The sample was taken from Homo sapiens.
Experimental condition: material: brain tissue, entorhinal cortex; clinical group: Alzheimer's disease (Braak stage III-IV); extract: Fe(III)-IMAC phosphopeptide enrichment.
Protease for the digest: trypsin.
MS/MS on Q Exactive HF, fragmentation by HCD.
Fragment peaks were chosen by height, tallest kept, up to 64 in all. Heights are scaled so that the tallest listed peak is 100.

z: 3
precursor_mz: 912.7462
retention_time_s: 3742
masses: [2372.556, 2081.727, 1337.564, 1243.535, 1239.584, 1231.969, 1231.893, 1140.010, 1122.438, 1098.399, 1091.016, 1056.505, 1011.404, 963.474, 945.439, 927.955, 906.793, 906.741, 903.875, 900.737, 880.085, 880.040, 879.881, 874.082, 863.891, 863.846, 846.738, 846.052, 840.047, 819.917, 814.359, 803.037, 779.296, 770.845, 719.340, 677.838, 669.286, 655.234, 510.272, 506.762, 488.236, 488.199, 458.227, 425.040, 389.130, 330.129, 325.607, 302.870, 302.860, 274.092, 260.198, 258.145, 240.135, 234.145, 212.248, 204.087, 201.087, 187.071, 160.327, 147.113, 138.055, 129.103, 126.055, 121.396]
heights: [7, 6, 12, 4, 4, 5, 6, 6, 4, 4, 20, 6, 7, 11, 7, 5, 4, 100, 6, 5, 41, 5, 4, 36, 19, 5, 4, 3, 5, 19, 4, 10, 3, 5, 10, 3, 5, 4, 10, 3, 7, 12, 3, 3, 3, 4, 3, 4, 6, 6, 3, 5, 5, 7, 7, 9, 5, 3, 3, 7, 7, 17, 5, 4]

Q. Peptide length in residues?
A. Length: 25 residues.

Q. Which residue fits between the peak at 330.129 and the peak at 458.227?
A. The separation is 128.098, consistent with lysine (K) at residue mass 128.095.

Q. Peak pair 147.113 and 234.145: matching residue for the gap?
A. The spacing comes out at 87.032. That corresponds to serine (S), residue mass 87.032.

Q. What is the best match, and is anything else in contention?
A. EAEKS[Phospho]GEATDGARPQALPEPMQESK
How sure: 0.99
Also possible: none close

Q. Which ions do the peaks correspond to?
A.
129.103: y1-H2O
147.113: y1
187.071: internal-GE
201.087: b2
234.145: y2
240.135: internal-EK-H2O
258.145: internal-EK
330.129: b3
458.227: b4
677.838: y12^2
719.340: y6
803.037: y22^3
819.917: y15^2
846.052: y23^3
880.085: p-H3PO4^3
906.741: p-H2O^3
927.955: y17^2
945.439: y8
963.474: y18^2
1056.505: y20^2
1091.016: y21-H3PO4^2
1098.399: b10
1140.010: y21^2
1243.535: b23-NH3^2